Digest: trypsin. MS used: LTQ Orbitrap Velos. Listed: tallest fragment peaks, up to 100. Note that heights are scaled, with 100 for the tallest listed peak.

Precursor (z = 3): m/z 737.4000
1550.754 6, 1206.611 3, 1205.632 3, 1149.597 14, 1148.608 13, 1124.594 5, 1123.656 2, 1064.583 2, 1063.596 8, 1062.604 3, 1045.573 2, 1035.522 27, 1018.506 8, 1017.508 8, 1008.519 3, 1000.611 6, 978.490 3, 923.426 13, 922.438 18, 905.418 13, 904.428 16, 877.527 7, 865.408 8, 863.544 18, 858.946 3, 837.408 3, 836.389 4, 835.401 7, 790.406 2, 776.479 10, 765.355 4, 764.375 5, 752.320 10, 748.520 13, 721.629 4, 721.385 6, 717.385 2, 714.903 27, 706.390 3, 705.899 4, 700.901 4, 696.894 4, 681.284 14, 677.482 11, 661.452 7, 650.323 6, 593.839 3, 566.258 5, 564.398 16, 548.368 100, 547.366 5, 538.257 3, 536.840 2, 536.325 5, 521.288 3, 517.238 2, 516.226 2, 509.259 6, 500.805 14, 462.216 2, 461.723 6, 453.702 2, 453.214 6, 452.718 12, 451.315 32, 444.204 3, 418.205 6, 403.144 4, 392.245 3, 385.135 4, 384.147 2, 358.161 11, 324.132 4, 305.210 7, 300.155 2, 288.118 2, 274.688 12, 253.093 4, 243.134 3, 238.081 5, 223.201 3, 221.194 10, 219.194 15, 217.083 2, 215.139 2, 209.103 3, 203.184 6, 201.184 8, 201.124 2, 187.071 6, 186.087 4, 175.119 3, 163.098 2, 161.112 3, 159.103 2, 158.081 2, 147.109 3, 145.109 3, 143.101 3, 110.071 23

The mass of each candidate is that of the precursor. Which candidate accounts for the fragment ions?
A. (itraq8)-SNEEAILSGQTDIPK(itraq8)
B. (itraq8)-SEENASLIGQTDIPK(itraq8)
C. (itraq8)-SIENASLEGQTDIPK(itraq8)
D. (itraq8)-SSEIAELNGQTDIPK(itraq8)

It is B, (itraq8)-SEENASLIGQTDIPK(itraq8).

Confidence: good, 90%
Peak labels: 451.315 is y1, 548.368 is y2, 274.688 is y2^2, 661.452 is y3, 776.479 is y4, 877.527 is y5, 1062.604 is y7, 392.245 is b1, 521.288 is b2, 650.323 is b3, 764.375 is b4, 835.401 is b5, 922.438 is b6, 1035.522 is b7, 1148.608 is b8, 1205.632 is b9, 1045.573 is y7-NH3, 904.428 is b6-H2O, 905.418 is b6-NH3, 1017.508 is b7-H2O, 1018.506 is b7-NH3, 305.210 is whole tag